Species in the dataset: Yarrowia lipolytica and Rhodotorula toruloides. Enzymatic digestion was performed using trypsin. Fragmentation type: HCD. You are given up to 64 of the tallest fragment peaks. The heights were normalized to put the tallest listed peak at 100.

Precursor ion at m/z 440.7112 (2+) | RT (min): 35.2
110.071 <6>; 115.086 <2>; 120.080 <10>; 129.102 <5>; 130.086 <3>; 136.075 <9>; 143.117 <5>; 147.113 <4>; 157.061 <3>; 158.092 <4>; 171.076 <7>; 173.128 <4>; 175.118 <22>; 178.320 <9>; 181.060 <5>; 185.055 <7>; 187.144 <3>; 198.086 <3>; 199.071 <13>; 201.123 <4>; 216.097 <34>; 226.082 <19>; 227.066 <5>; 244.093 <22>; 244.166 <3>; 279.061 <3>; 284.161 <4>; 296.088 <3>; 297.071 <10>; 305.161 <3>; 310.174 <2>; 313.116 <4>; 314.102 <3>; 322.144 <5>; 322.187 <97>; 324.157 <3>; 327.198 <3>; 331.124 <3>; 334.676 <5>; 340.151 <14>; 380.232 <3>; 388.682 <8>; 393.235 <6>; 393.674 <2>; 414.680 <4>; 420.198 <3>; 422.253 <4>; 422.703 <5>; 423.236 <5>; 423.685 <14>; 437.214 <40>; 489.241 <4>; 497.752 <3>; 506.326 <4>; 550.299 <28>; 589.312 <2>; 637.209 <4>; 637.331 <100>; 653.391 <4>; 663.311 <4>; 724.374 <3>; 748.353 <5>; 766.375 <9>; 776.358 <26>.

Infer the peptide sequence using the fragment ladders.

The precursor has m/z 440.7112 and charge 2+, which gives a neutral mass of 879.408 Da.

Reading the y ions from the C-terminus, with water plus a proton (19.018) as the start:
y1 175.118: +156.100 = R
y2 322.187: +147.069 = F
y3 437.214: +115.027 = D
y4 550.299: +113.085 = L/I
y5 637.331: +87.032 = S
y6 766.375: +129.044 = E
Last y ion to whole peptide (MH+): 114.04 = N

b ladder as read from the N-terminus, with a proton (1.007) as the base:
b2 244.093: +243.086 = a gap that fits D + Q, or E + N, or G + W (order open)
b3 331.124: +87.031 = S

Result: NESIDFR, 879.409 Da (calculated). Note that the steps do not separate L from I.

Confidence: firm
Peak assignments: immonium F (120.080) | y1-NH3 (158.092) | int(SI-CO) (173.128) | y1 (175.118) | int(SI) (201.123) | a2 (216.097) | b2-H2O (226.082) | b2-NH3 (227.066) | b2 (244.093) | y2-NH3 (305.161) | b3-H2O (313.116) | b3-NH3 (314.102) | y2 (322.187) | b3 (331.124) | y3 (437.214) | y4 (550.299) | y5 (637.331) | y6 (766.375)